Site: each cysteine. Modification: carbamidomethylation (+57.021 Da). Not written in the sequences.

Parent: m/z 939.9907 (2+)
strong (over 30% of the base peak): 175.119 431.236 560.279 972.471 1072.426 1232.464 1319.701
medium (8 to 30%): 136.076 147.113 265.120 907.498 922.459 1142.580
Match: [Gln->pyro-Glu]-QRELQVGIPVTDEAGQR - probable, 90%
Modified residues: cyclisation to pyroglutamate on the N-terminus | Formula: C79H131N25O28 | Precursor mass error: +3.9 ppm | Explained intensity: 74% | Cleavages seen: 5 of 16 | From protein: Sideroflexin-3 (Sfxn3, Q91V61) | Protein positions: 197-213 | Protein's organism: Mus musculus
Assignments: [(560.279, "y5"), (1319.701, "b12"), (972.471, "y9"), (431.236, "y4"), (175.119, "y1"), (1142.580, "y11"), (907.498, "b8")]

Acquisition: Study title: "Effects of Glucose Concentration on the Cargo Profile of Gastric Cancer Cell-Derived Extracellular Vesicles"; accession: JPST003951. Species of origin: Mus musculus. Conditions of this sample: strain: GAN-KP gastric cancer cells; material: extracellular vesicles from conditioned medium. Enzyme: trypsin. The instrument was Q Exactive.